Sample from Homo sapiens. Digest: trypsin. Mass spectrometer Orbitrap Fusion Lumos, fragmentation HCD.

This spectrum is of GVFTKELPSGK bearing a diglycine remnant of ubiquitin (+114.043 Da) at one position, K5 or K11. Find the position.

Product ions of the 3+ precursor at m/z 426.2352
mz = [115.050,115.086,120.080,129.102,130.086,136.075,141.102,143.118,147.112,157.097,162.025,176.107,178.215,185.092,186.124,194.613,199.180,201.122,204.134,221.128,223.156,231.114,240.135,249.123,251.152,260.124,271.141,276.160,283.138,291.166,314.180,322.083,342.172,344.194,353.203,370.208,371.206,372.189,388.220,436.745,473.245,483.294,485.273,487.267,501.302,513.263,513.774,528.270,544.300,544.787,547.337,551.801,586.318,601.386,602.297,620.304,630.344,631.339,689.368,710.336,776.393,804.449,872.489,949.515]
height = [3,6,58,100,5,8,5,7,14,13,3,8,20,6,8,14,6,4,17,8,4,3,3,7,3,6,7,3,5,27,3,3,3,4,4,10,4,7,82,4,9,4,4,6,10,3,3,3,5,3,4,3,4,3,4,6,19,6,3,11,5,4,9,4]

The site is K5, and the peptide is written GVFTK[+114.0429]ELPSGK. The fragment evidence, y2+ at 204.134, y3+ at 291.166 and y6+ at 630.344, agrees with K5 but not with K11.

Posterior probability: 99%
Fragment assignments:
- imm. F, 120.080
- a2+, 129.102
- y1-NH3+, 130.086
- y1+, 147.112
- b2+, 157.097
- internal PS, 185.092
- y2-H2O+, 186.124
- y4++, 194.613
- y2+, 204.134
- internal FT-CO, 221.128
- internal FT-H2O, 231.114
- internal FT, 249.123
- y5++, 251.152
- y3+, 291.166
- internal TK[+114.0429], 344.194
- y4-H2O+, 370.208
- internal K[+114.0429]E, 372.189
- y4+, 388.220
- y7++, 436.745
- y5-H2O+, 483.294
- internal K[+114.0429]EL, 485.273
- y8++, 487.267
- y5+, 501.302
- y9-H2O++, 551.801
- internal TK[+114.0429]EL, 586.318
- internal FTK[+114.0429]E, 620.304
- y6+, 630.344
- b6+, 776.393
- y7+, 872.489